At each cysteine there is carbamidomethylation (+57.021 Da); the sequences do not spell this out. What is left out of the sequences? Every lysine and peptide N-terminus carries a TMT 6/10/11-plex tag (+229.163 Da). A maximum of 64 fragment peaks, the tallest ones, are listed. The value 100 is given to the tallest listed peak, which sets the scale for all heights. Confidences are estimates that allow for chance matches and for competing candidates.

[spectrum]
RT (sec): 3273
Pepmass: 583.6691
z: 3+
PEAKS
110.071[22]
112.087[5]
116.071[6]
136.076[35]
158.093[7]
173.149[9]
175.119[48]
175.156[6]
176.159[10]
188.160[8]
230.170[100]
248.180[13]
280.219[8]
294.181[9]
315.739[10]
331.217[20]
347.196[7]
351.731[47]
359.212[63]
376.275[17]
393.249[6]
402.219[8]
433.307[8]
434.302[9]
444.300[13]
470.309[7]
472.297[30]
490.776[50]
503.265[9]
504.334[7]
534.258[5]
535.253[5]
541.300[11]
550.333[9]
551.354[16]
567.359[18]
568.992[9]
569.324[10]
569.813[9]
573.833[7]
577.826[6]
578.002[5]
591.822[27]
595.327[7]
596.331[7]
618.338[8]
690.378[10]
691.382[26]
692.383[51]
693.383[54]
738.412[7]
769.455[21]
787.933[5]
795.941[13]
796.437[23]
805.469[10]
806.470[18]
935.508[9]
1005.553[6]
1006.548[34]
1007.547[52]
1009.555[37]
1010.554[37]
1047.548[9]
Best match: KDYDTTPPVVR
Confidence: confident, 99%
Modifications: only the fixed ones | Theoretical neutral mass: 1747.9874 Da | Mass error: -1.1 ppm | Intensity explained: 35% | Cleavages seen: 7 of 10 | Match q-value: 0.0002 | Measured neutral mass: 1747.985 Da | Residues whose order the peaks leave open: K1-D2, Y3-D4, P8-V9
Fragment annotation: {"intact tag": 230.170, "b4++": 490.776, "y1+": 175.119, "b2++": 351.731, "Imm-Y": 136.076, "b6++": 591.822, "y7+": 769.455, "y5+": 567.359, "b5++": 541.300, "y9+": 1047.548, "PPV internal": 294.181, "y5-NH3+": 550.333, "b9++": 738.412, "y4+": 470.309, "y1-NH3+": 158.093, "PPVV internal": 393.249, "Imm-R-NH3": 112.087}

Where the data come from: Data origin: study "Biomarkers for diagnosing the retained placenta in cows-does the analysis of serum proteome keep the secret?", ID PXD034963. The sample was obtained from Bos taurus. Cleavage enzyme: trypsin. Spectrometer: Q Exactive.